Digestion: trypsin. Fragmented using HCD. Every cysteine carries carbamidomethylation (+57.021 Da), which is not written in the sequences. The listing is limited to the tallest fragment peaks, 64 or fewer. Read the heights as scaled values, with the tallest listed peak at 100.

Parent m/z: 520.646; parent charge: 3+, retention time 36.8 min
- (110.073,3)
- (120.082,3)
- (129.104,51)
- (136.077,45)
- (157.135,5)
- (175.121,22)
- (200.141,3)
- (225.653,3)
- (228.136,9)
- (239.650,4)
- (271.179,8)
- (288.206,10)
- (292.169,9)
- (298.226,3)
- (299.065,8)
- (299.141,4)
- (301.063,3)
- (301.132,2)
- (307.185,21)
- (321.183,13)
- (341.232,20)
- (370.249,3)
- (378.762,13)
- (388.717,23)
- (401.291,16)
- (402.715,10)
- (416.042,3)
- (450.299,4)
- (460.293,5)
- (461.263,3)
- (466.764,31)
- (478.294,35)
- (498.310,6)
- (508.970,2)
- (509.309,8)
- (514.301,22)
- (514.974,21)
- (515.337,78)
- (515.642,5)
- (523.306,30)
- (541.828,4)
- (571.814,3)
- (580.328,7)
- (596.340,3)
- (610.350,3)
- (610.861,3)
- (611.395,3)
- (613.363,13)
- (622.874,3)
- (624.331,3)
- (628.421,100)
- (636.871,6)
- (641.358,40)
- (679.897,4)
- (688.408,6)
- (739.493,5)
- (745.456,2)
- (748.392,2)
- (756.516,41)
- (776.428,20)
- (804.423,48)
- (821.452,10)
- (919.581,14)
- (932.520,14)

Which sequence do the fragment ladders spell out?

Precursor m/z = 520.646, charge = 3+, neutral mass = 1558.916 Da.

Reading the y ions from the C-terminus, with water plus a proton (19.018) as the start:
y1 175.121: +156.103 = R
y2 288.206: +113.085 = L/I
y3 401.291: +113.085 = L/I
y4 515.337: +114.046 = N
y5 628.421: +113.084 = L/I
y6 756.516: +128.095 = K
y7 919.581: +163.065 = Y
Step from the final y ion to the whole peptide (MH+): 640.34 = an open gap

b series, read from the N-terminus, beginning at a proton (1.007):
b? 341.232: +340.225 = an open gap
b? 478.294: +137.062 = H
b? 641.358: +163.064 = Y
b? 804.423: +163.065 = Y
b? 932.520: +128.097 = K

Sequence with mass gaps: [340.225 Da]HYYKLNLLR. Mass does not tell L from I, so L stands for either.

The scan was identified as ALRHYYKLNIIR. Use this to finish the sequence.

340.225 Da is ALR, whose residues add up to 340.222.
Total: 1558.910 Da calculated, 1558.916 Da from the precursor.

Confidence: almost certain, 99%
Fragment ions:
110.073	imm(H)
136.077	imm(Y)
157.135	a2
175.121	y1
200.141	int. LN-CO
228.136	int. LN
239.650	b4++
271.179	y2-NH3
288.206	y2
292.169	int. YK
301.132	int. HY
321.183	b5++
341.232	b3
370.249	y6-NH3++
378.762	y6++
401.291	y3
402.715	b6++
450.299	a4
460.293	y7++
461.263	b4-NH3
466.764	b7++
478.294	b4
498.310	y4-NH3
514.301	b8-H2O++
514.974	precursor-NH3+++
515.337	y4
523.306	b8++
541.828	y8++
571.814	b9-NH3++
580.328	b9++
611.395	y5-NH3
613.363	a5
624.331	b5-NH3
628.421	y5
636.871	b10++
641.358	b5
679.897	y10-NH3++
688.408	y10++
739.493	y6-NH3
756.516	y6
776.428	a6
804.423	b6
919.581	y7
932.520	b7